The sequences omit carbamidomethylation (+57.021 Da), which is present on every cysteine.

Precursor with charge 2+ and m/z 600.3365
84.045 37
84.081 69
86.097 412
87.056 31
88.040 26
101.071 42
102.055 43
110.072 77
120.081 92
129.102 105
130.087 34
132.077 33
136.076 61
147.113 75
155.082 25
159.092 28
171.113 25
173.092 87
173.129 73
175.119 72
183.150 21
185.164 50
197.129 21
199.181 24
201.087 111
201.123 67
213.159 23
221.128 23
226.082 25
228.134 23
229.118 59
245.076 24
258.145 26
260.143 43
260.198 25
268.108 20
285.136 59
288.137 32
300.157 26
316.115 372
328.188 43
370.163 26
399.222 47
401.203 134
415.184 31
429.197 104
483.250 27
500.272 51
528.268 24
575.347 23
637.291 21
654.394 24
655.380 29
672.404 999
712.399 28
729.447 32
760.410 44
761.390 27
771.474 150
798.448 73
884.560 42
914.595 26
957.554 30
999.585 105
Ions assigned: 175.119 y1 | 575.347 y5 | 672.404 y6 | 771.474 y7 | 884.560 y8 | 999.585 y9 | 201.087 b2 | 316.115 b3 | 429.197 b4 | 528.268 b5 | 654.394 y6-18 | 655.380 y6-17 | 173.092 a2 | 401.203 a4 | 500.272 a5 | 185.164 internal-LV-28 | 197.129 internal-VP | 201.123 internal-DL-28 | 213.159 internal-LV | 229.118 internal-DL | 245.076 internal-ED | 328.188 internal-DLV | 84.045 Imm-E-18 | 86.097 Imm-L/I | 88.040 Imm-D | 102.055 Imm-E
First choice: AEDLVPTLVSR (confidence 0.99)
Monoisotopic mass: 1198.6558 Da
Precursor error: +2.2 ppm
Bonds covered: 6 of 10
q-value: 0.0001
Protein's organism: Homo sapiens
Observed mass: 1198.658 Da
Order not shown by the fragments: A1-E2, T7-S10

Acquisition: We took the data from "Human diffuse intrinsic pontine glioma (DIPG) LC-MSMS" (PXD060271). This one is from Homo sapiens. Experimental condition: material: cells; extract: anti-Flag immunoprecipitation. The proteins were cleaved with trypsin. Fragmentation was carried out by HCD, with Q Exactive HF as the instrument.